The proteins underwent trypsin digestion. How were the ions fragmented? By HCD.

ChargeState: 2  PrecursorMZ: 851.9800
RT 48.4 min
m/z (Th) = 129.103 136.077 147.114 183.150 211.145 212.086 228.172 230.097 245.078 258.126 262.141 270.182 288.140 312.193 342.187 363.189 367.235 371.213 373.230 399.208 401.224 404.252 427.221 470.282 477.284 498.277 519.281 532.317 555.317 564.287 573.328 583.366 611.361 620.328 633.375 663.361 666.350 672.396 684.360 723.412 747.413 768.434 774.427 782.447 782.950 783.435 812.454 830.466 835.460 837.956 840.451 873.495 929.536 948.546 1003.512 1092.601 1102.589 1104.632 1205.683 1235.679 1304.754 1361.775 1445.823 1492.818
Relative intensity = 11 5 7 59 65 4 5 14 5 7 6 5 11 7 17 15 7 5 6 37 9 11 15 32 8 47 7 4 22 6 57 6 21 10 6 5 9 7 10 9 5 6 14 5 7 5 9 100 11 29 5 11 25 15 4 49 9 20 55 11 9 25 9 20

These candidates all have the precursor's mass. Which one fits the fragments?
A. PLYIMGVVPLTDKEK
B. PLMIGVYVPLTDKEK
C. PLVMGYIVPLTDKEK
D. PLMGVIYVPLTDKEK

D: PLMGVIYVPLTDKEK.

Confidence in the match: 0.99
Fragment matches: y1 (147.114), y3 (404.252), y4 (519.281), y5 (620.328), y7 (830.466), y8 (929.536), y9 (1092.601), y10 (1205.683), y11 (1304.754), y12 (1361.775), y13 (1492.818), b2 (211.145), b3 (342.187), b4 (399.208), b5 (498.277), b6 (611.361), b7 (774.427), b8 (873.495), y1-18 (129.103), y7-18 (812.454), a2 (183.150), a4 (371.213), a5 (470.282), a6 (583.366), int GVI (270.182), int MGV (288.140), int PLT (312.193), int LMGV (401.224), int PLTD (427.221), int PLTDK (555.317), int PLTDKE (684.360), imm(Y) (136.077)